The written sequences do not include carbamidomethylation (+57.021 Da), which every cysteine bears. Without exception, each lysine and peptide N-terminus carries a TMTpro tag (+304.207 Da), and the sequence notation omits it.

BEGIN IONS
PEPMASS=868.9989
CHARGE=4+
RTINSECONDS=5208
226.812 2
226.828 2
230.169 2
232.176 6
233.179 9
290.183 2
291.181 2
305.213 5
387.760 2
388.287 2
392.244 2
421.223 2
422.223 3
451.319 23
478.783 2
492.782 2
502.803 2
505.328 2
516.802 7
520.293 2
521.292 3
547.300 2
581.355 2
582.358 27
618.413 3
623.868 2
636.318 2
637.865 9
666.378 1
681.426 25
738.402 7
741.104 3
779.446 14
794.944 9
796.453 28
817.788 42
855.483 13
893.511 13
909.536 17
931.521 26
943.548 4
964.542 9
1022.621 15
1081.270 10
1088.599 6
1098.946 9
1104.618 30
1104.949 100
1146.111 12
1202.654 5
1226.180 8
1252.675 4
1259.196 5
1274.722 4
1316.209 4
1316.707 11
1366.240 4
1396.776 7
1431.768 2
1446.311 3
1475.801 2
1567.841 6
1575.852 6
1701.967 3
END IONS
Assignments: 451.319 [y1] | 582.358 [y2] | 681.426 [y3] | 796.453 [y4] | 909.536 [y5] | 1022.621 [y6] | 1252.675 [y8] | 392.244 [b1] | 505.328 [b2] | 618.413 [b3] | 387.760 [b4^2] | 516.802 [b6^2] | 1274.722 [b8] | 637.865 [b8^2] | 666.378 [b9^2] | 1475.801 [b11] | 738.402 [b11^2] | 794.944 [b12^2] | 1701.967 [b13] | 741.104 [b15^3] | 779.446 [b16^3] | 1226.180 [b17^2] | 817.788 [b17^3] | 855.483 [b18^3] | 1396.776 [b20^2] | 931.521 [b20^3] | 1446.311 [b21^2] | 964.542 [b21^3] | 502.803 [y6-H2O^2] | 305.213 [cleaved tag]
Leading candidate: SLLREEIEGSGILSKDDIIDVMK
Posterior probability: 99%
Other contenders: n/a
Chemical formula: C134[13C]21H265N31[15N]6O48S
Monoisotopic mass: 3471.9680 Da
Precursor mass error: -0.4 ppm
Matched intensity: 54%
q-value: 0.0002
Residues whose order the peaks leave open: I7-E8, S10-G11, S14-K15

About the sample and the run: The protease here was trypsin. The measurements were made on Orbitrap Fusion Lumos.